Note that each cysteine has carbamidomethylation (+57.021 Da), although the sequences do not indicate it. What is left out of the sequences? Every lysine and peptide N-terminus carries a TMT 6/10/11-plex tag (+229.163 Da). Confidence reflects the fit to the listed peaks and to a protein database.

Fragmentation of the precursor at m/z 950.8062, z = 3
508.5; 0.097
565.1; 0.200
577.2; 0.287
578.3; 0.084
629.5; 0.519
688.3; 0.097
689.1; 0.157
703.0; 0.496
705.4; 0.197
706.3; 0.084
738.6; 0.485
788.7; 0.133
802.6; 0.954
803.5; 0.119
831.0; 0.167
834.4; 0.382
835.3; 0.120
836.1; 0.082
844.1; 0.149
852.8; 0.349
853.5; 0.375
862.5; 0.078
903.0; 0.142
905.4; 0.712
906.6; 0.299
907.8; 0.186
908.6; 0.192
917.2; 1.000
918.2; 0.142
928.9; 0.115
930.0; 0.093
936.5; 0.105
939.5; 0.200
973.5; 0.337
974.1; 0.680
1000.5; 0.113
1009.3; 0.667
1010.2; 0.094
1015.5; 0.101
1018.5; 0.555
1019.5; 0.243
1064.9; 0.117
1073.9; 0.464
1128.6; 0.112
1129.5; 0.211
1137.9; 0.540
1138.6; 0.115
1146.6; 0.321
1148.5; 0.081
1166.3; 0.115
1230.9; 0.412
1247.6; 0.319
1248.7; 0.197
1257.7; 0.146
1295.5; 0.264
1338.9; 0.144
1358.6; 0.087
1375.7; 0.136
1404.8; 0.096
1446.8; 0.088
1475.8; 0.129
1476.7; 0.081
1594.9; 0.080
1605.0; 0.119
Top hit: QRETEAALEFAQTQLAEQGEESR - 99%
Mass error: -0.9 ppm
Cleavages seen: 16 of 22
Identified fragments: 508.5 -> b_7^2; 565.1 -> b_8^2; 577.2 -> y_5; 578.3 -> y_5+i; 629.5 -> b_9^2; 688.3 -> y_6-NH3 or y_12^2; 703.0 -> b_10^2; 705.4 -> y_6; 706.3 -> y_6+i; 738.6 -> b_11^2; 802.6 -> b_12^2; 834.4 -> y_7; 835.3 -> y_7+i; 844.1 -> b_13-H2O^2; 852.8 -> b_13^2; 905.4 -> y_8; 906.6 -> y_8+i; 917.2 -> b_14^2; 973.5 -> b_15^2; 1009.3 -> b_16^2; 1015.5 -> b_7; 1018.5 -> y_9; 1019.5 -> y_9+i; 1073.9 -> b_17^2; 1128.6 -> b_8; 1129.5 -> y_10-NH3; 1137.9 -> b_18^2; 1146.6 -> y_10; 1166.3 -> b_19^2; 1230.9 -> b_20^2; 1247.6 -> y_11; 1248.7 -> y_11+i; 1257.7 -> b_9; 1295.5 -> b_21^2; 1338.9 -> b_22^2; 1358.6 -> y_12-NH3; 1375.7 -> y_12; 1404.8 -> b_10; 1446.8 -> y_13; 1475.8 -> b_11; 1476.7 -> b_11+i

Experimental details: Sample species: Homo sapiens. The protein sample was treated with trypsin for digestion. Instrument: Orbitrap Fusion Lumos (fragmentation by CID). Fragment m/z values are accurate only to about 0.5.